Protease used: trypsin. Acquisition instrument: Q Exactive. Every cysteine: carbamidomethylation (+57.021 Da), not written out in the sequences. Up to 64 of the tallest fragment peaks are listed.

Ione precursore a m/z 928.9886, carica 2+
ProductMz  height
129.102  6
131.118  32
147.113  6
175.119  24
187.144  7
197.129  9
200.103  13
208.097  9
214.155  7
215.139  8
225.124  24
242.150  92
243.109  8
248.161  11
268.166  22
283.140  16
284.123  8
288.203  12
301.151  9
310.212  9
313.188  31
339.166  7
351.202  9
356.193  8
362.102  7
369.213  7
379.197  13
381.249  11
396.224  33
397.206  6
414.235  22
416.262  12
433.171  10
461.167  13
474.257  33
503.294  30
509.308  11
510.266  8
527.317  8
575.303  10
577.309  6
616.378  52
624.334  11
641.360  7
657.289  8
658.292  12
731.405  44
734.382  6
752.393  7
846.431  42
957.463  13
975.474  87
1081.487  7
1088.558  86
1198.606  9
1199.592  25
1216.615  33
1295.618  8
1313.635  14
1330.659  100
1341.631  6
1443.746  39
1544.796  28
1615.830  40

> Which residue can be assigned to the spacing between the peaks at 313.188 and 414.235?
A residue mass of 101.048, that of threonine (T), matches the observed gap of 101.047.

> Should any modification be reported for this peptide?
No, none to report.

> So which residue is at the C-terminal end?
R = arginine.

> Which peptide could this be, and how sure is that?
LQATLNQLEDDLSQLR
Posterior probability: 99%

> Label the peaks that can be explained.
| m/z | ion |
|---|---|
| 175.119 | y1 |
| 187.144 | int TL-CO |
| 197.129 | int TL-H2O |
| 200.103 | int QA |
| 214.155 | a2 |
| 215.139 | int TL |
| 225.124 | b2-NH3 |
| 242.150 | b2 |
| 243.109 | int NQ |
| 283.140 | int QAT-H2O |
| 288.203 | y2 |
| 301.151 | int QAT |
| 313.188 | b3 |
| 356.193 | int LNQ |
| 396.224 | b4-H2O |
| 397.206 | b4-NH3 |
| 414.235 | b4 |
| 416.262 | y3 |
| 503.294 | y4 |
| 509.308 | b5-H2O |
| 527.317 | b5 |
| 616.378 | y5 |
| 624.334 | b6-NH3 |
| 641.360 | b6 |
| 731.405 | y6 |
| 752.393 | b7-NH3 |
| 846.431 | y7 |
| 957.463 | y8-H2O |
| 975.474 | y8 |
| 1088.558 | y9 |
| 1198.606 | y10-H2O |
| 1199.592 | y10-NH3 |
| 1216.615 | y10 |
| 1313.635 | y11-NH3 |
| 1330.659 | y11 |
| 1443.746 | y12 |
| 1544.796 | y13 |
| 1615.830 | y14 |